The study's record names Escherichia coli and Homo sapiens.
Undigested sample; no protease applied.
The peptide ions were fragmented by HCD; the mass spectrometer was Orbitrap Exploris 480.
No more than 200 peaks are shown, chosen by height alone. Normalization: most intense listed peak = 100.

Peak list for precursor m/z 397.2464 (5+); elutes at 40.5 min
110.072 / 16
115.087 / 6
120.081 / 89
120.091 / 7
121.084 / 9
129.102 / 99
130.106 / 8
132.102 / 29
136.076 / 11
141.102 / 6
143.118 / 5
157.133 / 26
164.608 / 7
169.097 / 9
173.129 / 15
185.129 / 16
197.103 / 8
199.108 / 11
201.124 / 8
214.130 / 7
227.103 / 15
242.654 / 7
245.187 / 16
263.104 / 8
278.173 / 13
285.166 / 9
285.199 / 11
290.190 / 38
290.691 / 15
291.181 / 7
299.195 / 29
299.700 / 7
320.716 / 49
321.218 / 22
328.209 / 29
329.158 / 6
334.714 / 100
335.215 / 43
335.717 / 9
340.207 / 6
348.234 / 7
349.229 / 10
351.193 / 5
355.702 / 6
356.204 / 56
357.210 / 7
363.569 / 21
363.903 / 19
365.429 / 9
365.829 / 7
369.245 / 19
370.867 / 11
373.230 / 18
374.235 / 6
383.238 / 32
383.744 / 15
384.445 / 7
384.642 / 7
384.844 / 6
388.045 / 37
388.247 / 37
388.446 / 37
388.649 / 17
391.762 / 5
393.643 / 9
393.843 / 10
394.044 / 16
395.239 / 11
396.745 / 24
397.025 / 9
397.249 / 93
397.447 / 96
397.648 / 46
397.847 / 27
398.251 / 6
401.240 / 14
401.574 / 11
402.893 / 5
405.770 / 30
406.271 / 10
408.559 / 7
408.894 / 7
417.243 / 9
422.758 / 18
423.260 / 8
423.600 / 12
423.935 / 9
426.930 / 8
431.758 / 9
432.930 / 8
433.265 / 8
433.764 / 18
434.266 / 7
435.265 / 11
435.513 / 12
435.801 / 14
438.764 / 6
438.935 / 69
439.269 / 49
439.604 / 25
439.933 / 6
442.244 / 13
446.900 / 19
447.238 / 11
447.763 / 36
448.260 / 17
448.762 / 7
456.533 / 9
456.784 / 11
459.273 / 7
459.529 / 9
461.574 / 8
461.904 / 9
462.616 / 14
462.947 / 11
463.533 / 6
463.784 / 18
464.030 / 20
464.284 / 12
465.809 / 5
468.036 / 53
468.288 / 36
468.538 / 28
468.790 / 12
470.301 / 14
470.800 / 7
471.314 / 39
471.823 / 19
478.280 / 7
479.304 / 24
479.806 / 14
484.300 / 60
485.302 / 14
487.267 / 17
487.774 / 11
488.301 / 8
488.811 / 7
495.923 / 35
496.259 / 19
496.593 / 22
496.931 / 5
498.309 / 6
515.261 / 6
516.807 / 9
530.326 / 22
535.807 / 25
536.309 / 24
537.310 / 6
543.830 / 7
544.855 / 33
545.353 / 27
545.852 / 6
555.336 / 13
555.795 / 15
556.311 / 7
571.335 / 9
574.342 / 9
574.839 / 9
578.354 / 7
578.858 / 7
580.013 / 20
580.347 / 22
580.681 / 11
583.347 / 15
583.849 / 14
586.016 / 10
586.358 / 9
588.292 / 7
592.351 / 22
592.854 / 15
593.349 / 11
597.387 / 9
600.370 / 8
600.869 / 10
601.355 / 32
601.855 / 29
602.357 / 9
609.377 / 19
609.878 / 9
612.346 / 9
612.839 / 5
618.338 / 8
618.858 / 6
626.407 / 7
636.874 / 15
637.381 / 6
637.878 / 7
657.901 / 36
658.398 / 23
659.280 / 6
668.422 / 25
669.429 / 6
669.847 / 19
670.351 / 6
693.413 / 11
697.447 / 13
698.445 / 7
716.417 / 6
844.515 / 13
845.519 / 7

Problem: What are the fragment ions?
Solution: [(132.102, "y1 +I"), (245.187, "y2 +L"), (435.801, "y7^2+"), (471.314, "y8^2+ +A"), (544.855, "y9^2+ +F"), (363.569, "y9^3+"), (609.377, "y10^2+ +E"), (657.901, "y11^2+ +P"), (438.935, "y11^3+"), (693.413, "y12^2+ +A"), (462.616, "y12^3+"), (214.130, "b2 +GR"), (285.166, "b3 +A"), (356.204, "b4 +A"), (484.300, "b5 +K"), (242.654, "b5^2+"), (597.387, "b6 +L"), (299.195, "b6^2+"), (668.422, "b7 +A"), (334.714, "b7^2+"), (383.238, "b8^2+ +P"), (447.763, "b9^2+ +E"), (580.013, "b16^3+"), (600.370, "y10-18^2+"), (197.103, "b2-17"), (290.190, "b6-18^2+"), (438.764, "b9-18^2+"), (612.346, "b12-17^2+"), (328.209, "a4"), (393.643, "precursor-18^5+"), (393.843, "precursor-17^5+"), (397.249, "precursor^5+"), (120.081, "imm(F)"), (121.084, "imm(F) isotope"), (290.691, "b6-18^2+ isotope"), (335.215, "b7^2+ isotope"), (335.717, "b7^2+ 2nd isotope"), (357.210, "b4 isotope"), (363.903, "y9^3+ isotope"), (383.744, "b8^2+ isotope"), (394.044, "precursor-17^5+ isotope"), (397.447, "precursor^5+ isotope"), (397.648, "precursor^5+ 2nd isotope"), (397.847, "precursor^5+ 3rd isotope"), (439.269, "y11^3+ isotope"), (439.604, "y11^3+ 2nd isotope"), (462.947, "y12^3+ isotope"), (485.302, "b5 isotope"), (545.353, "y9^2+ isotope"), (545.852, "y9^2+ 2nd isotope"), (580.347, "b16^3+ isotope"), (580.681, "b16^3+ 2nd isotope"), (600.869, "y10-18^2+ isotope"), (609.878, "y10^2+ isotope"), (658.398, "y11^2+ isotope"), (669.429, "b7 isotope")]

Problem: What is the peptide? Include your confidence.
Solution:
1) GRAAKLAPEFAKRNVKLI, 99%

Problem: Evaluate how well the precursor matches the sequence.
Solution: The calculated m/z equals 397.2463; accordingly, the error equals +0.4 ppm.

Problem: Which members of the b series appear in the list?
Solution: b2, b3, b4, b5, b6, b7, b8, b9 and b16.

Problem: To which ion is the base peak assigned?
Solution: Ion: b7^2+. m/z: 334.714. Corresponds to the first 7 residues (GRAAKLA), charge 2+.